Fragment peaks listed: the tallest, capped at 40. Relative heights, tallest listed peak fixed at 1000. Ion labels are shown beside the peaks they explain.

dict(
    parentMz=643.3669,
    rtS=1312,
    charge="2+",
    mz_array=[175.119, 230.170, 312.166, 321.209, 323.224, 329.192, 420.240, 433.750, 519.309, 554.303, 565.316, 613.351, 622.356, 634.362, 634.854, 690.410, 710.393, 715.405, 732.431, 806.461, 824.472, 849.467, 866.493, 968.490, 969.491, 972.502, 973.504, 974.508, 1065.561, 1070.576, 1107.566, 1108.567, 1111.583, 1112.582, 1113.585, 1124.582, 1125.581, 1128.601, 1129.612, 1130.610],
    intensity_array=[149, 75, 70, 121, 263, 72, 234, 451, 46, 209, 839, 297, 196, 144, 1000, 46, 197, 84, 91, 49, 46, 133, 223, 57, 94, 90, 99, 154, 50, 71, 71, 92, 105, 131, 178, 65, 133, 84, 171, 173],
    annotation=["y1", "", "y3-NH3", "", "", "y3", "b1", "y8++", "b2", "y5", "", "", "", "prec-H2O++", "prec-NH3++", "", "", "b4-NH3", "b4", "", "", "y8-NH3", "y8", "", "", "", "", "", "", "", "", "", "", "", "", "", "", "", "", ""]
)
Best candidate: [+304.2071]-DVGRPQPGR
Confidence: confident, 99%
Formula: C48[13C]7H93N17[15N]2O16; Matched intensity: 42%; Cleavages seen: 5 of 8; Source protein: Transgelin-2 (TAGLN2, P37802); Protein positions: 41-49; Taxon: Homo sapiens; Measured neutral mass: 1284.719 Da

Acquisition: Origin (species): Homo sapiens. enzyme=trypsin. The mass spectrometer used was Orbitrap Exploris 480, with HCD as the fragmentation method.